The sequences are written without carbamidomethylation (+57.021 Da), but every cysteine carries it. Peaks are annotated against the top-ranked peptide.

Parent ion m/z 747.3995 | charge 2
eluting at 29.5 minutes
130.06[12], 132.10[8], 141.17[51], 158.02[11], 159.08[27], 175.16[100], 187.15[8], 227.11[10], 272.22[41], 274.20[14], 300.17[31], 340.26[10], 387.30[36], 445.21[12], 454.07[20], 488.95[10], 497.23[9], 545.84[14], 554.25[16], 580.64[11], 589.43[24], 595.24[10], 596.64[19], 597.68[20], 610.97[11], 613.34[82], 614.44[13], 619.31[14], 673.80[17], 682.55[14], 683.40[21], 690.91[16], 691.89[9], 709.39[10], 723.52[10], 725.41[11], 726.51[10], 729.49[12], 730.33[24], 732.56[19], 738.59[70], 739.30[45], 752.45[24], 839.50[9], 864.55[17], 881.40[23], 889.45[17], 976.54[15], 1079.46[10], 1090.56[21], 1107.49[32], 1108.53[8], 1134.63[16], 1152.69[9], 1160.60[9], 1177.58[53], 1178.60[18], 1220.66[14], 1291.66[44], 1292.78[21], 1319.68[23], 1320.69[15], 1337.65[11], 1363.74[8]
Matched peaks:
159.08	Imm-W
175.16	y1
272.22	a2
274.20	y2
300.17	b2
387.30	y3
497.23	y8²⁺
554.25	y9²⁺ or b9²⁺
610.97	b10²⁺
613.34	y5
614.44	y5 13C
690.91	y11²⁺
725.41	b6
738.59	parent-H2O²⁺
739.30	parent-NH3²⁺
752.45	y6-NH3
881.40	b7
889.45	y7-NH3
976.54	y8-NH3
1090.56	y9-NH3 or b9-NH3
1107.49	b9 or y9
1177.58	y10-NH3
1178.60	y10-NH3 13C
1220.66	b10
1319.68	b11
1320.69	b11 13C
1363.74	y11-NH3
Peptide: LWSNSHRPELVR [confident]
Modifications: none
Monoisotopic mass: 1492.7899 Da
Precursor error: -3.6 ppm
Matched intensity: 58%
Bond coverage: 8 of 11
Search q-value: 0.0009
From protein: Aldo-keto reductase family 1 member C2 (AKR1C2, P52895)
Protein positions: 85-96
Taxon: Homo sapiens
Residues the ladder does not order: S3-N4, S5-H6, P8-E9

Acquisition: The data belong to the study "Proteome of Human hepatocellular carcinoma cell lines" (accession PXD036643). The sample under study is from Homo sapiens. Sample details: run type: fraction series; strain: HCCLM3; material: cultured cells; health: hepatocellular carcinoma; medium: DMEM with 10% fetal bovine serum; extract: whole-cell lysate tryptic peptides, high-pH reversed-phase fractionated; fraction: 6. Enzyme: trypsin. Which instrument and fragmentation? Q Exactive HF and HCD. MS2 resolution: low (0.5 m/z tolerance).